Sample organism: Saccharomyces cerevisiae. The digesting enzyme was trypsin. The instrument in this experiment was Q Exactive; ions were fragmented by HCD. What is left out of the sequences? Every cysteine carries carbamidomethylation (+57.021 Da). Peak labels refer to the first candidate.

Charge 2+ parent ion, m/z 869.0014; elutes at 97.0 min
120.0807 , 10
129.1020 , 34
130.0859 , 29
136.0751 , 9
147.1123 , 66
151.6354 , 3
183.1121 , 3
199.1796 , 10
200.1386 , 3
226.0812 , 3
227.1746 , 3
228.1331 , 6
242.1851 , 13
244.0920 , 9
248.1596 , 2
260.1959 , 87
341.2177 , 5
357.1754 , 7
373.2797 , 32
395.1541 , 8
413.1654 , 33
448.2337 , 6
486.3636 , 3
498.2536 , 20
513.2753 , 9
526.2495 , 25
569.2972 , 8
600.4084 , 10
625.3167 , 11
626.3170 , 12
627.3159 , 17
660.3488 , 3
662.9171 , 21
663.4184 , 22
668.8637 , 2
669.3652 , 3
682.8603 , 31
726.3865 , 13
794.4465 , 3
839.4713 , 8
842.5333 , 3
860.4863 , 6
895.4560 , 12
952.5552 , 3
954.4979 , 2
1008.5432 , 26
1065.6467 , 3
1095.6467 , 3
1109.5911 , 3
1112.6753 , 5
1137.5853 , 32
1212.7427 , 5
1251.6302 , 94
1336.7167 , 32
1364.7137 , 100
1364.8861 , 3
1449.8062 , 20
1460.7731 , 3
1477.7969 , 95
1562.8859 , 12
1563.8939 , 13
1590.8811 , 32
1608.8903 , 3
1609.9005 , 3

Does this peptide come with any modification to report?
Yes, the peptide is modified: cyclisation to pyroglutamate on the N-terminus.

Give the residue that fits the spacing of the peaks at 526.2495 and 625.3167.
A difference of 99.0672 is observed; it matches valine (V), residue mass 99.0684.

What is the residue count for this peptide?
A total of 15 residues.

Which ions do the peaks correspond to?
147.11: y1 +K | 260.20: y2 +I | 373.28: y3 +I | 486.36: y4 +I | 600.41: y5 +N | 842.53: y7 +IE | 1112.68: y9 +NR | 662.92: y11++ +IV | 413.17: b4 | 526.25: b5 +I | 625.32: b6 +V | 895.46: b8 +NR | 448.23: b8++ | 1008.54: b9 +I | 1137.59: b10 +E | 569.30: b10++ | 1251.63: b11 +N | 626.32: b11++ | 1364.71: b12 +I | 682.86: b12++ | 1477.80: b13 +I | 1590.88: b14 +I | 129.10: y1-H2O | 130.09: y1-NH3 | 242.19: y2-H2O | 1095.65: y9-NH3 | 395.15: b4-H2O | 1460.77: b13-NH3 | 183.11: a2 | 498.25: a5 | 1109.59: a10 | 1336.72: a12 | 1449.81: a13 | 1562.89: a14 | 860.49: prec-NH3++ | 199.18: internal-II-CO | 200.14: internal-NI-CO | 226.08: internal-EN-H2O | 227.17: internal-II | 228.13: internal-NI | 244.09: internal-EN | 341.22: internal-NII | 357.18: internal-IEN | 513.28: internal-NRIE | 663.42: y11++ M+1 | 1563.89: a14 M+1

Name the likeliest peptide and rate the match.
{"[Gln->pyro-Glu]-QVSDIVNRIENIIIK": "99%"}

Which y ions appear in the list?
y1, y2, y3, y4, y5, y7, y9 and y11.

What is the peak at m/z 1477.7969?
m/z 1477.7969: b13, the first 13 residues (QVSDIVNRIENII), charge 1+.

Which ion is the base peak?
The ion at m/z 1364.7137 is b12, corresponding to the first 12 residues (QVSDIVNRIENI), charge 1+.